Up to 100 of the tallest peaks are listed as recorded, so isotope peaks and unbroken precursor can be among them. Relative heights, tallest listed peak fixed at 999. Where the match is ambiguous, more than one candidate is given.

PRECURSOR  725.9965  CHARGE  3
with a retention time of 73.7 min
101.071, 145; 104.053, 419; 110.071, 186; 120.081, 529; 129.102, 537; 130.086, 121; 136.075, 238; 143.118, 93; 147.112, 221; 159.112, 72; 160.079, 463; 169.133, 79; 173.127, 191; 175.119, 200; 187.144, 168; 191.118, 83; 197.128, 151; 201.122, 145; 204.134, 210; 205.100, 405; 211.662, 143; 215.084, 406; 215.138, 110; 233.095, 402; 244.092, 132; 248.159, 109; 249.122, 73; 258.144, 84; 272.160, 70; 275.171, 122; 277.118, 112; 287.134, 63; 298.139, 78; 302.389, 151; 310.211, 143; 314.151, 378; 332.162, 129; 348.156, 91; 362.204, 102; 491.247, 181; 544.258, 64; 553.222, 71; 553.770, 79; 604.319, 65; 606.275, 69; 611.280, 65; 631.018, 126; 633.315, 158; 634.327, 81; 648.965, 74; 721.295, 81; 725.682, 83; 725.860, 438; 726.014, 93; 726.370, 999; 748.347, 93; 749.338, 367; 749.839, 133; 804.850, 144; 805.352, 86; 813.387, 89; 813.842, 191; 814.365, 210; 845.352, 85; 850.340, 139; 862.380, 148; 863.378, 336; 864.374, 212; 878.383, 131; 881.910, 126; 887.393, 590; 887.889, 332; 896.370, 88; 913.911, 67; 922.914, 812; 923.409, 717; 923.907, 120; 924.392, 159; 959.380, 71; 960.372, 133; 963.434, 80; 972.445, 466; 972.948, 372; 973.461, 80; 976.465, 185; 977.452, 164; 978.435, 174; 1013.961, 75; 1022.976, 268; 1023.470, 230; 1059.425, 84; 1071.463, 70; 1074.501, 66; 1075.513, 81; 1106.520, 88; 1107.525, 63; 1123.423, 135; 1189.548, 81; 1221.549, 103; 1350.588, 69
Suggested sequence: MTVAFEFEDKKEDDESAGK
Est. probability: 99%
Modified residues: none
Chemical formula: C93H142N22O36S
Mass error: -0.1 ppm
Bond coverage: 17 of 18
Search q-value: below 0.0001
Stretches of unproven order: F5-E6
Fragment matches: y1 = 147.112, y2 = 204.134, y3 = 275.171, y4 = 362.204, y5 = 491.247, y6 = 606.275, y7 = 721.295, y8 = 850.340, y9 = 978.435, y10 = 1106.520, y10^2 = 553.770, y11 = 1221.549, y11^2 = 611.280, y12 = 1350.588, y13^2 = 749.338, y15^2 = 887.393, y16^2 = 922.914, y17^2 = 972.445, y18^2 = 1022.976, b2 = 233.095, b3 = 332.162, y1-H2O = 129.102, y1-NH3 = 130.086, y3-NH3 = 258.144, y14-H2O^2 = 804.850, y15-H2O^2 = 878.383, y16-H2O^2 = 913.911, y17-H2O^2 = 963.434, y18-H2O^2 = 1013.961, b2-H2O = 215.084, b3-H2O = 314.151, a2 = 205.100, internal TV-CO = 173.127, internal TV = 201.122, internal FE-CO = 249.122, internal TVA = 272.160, internal FE = 277.118, internal AFE = 348.156, internal FEFE = 553.222, imm M = 104.053, imm F = 120.081, y13^2 13C = 749.839, y14-H2O^2 13C = 805.352, y15^2 13C = 887.889, y16^2 13C = 923.409, y16^2 13C2 = 923.907, y17^2 13C = 972.948, y17^2 13C2 = 973.461, y18^2 13C = 1023.470, y10 13C = 1107.525

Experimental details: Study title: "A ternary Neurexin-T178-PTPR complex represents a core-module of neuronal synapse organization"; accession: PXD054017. The study covers Mus musculus and Rattus norvegicus. Recorded for this sample: material: brain membrane fraction; treatment: none (input membranes); method: Q Exactive HF-X, HCD top25. Proteolytic enzyme: trypsin. Fragmentation: HCD.